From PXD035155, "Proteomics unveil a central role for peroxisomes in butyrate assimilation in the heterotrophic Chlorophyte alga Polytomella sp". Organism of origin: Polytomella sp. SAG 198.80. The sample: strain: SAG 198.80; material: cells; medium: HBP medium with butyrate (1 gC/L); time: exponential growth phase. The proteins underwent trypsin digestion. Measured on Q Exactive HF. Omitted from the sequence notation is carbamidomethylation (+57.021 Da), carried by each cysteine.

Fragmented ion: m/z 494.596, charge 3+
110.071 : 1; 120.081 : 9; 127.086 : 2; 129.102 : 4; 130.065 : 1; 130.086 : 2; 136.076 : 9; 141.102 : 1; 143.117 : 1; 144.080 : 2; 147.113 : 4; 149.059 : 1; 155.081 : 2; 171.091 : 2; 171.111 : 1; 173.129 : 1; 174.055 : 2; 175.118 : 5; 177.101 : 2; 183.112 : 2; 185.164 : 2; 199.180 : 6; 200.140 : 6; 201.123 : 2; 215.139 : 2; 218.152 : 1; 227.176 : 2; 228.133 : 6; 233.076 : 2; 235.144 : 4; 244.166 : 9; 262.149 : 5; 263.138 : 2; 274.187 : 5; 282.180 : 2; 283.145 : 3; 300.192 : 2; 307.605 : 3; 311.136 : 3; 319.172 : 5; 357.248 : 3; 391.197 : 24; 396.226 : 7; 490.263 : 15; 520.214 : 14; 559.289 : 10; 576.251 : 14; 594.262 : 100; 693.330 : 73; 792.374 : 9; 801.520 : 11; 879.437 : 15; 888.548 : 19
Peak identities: imm. Y (136.076), IS-CO internal (173.129), y1 (175.118), IS-H2O internal (183.112), a2 (200.140), IS internal (201.123), b2 (228.133), YV-CO internal (235.144), y2 (262.149), YV internal (263.138), VIS-H2O internal (282.180), VIS internal (300.192), y3 (319.172), b3 (391.197), b4 (490.263), y4-NH3 (520.214), y5-H2O (576.251), y5 (594.262), y6 (693.330), y8 (879.437)
Putative IDs: {"NLYVISVVGW(+31.99)GSR": "90%"}
Mods: dioxidation on W10
Chemical formula: C67H104N18O20
Theoretical neutral mass: 1480.7674 Da
Explained intensity: 70%
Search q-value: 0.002
From protein: 60S ribosomal protein L23 (PPAR00522_LOCUS13739, A0A7S0YIV3)
Measured neutral mass: 1480.766 Da